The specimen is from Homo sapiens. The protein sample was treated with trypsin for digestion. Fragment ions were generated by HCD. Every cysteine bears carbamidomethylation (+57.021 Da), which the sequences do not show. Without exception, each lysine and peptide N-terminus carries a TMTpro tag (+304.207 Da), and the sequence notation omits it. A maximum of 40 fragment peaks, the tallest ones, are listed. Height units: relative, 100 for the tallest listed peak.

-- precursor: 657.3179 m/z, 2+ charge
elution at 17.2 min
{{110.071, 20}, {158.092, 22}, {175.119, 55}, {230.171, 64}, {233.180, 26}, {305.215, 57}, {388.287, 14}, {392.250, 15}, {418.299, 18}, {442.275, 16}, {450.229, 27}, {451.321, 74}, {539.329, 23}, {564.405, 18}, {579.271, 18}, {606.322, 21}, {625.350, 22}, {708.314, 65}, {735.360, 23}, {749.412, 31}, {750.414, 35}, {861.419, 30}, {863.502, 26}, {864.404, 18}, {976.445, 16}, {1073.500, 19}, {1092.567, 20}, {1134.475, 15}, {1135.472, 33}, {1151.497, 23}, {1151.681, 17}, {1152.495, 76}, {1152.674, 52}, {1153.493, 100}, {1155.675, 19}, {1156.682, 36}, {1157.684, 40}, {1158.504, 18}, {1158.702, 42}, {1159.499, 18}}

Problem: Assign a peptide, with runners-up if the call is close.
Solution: WDEETSSR (firm)

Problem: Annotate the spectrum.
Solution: 158.092 -> y1-17 | 175.119 -> y1 | 305.215 -> whole tag | 450.229 -> y4 | 579.271 -> y5 | 606.322 -> b2 | 708.314 -> y6 | 735.360 -> b3 | 864.404 -> b4

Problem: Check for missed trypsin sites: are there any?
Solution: Zero missed sites.

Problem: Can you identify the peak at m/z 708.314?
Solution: Identity of m/z 708.314: y6 - the last 6 residues (EETSSR), charge 1+.